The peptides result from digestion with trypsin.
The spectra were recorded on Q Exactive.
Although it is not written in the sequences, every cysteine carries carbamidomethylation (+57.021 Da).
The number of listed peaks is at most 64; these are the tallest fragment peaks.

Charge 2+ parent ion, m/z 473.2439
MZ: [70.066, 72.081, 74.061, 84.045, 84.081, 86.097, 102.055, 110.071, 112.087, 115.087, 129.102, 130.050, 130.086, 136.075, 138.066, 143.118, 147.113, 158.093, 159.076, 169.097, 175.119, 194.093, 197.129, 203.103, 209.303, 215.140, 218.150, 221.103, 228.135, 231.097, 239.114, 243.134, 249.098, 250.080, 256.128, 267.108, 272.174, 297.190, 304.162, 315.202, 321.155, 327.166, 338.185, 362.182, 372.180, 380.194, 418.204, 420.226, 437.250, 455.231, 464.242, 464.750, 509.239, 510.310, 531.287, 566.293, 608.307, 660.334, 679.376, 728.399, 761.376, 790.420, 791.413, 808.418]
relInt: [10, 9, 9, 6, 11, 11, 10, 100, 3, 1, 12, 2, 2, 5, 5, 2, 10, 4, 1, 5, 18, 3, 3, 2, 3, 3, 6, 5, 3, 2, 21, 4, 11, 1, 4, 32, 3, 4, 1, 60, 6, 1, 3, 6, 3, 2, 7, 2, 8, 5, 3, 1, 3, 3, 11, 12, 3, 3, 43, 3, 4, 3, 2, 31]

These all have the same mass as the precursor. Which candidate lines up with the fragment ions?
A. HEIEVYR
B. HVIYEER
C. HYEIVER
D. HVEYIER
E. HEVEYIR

A

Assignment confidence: very strong, 99%
Peak labels:
y1 175.119
y2 338.185
y3 437.250
y4 566.293
y5 679.376
y6 808.418
b2 267.108
b3 380.194
b4 509.239
b5 608.307
y1-NH3 158.093
y2-NH3 321.155
y3-NH3 420.226
b2-H2O 249.098
b3-H2O 362.182
a2 239.114
p-H2O++ 464.242
EI-CO internal 215.140
EI internal 243.134
V immonium 72.081
E-H2O immonium 84.045
L/I immonium 86.097
E immonium 102.055
H immonium 110.071
R-NH3 immonium 112.087
Y immonium 136.075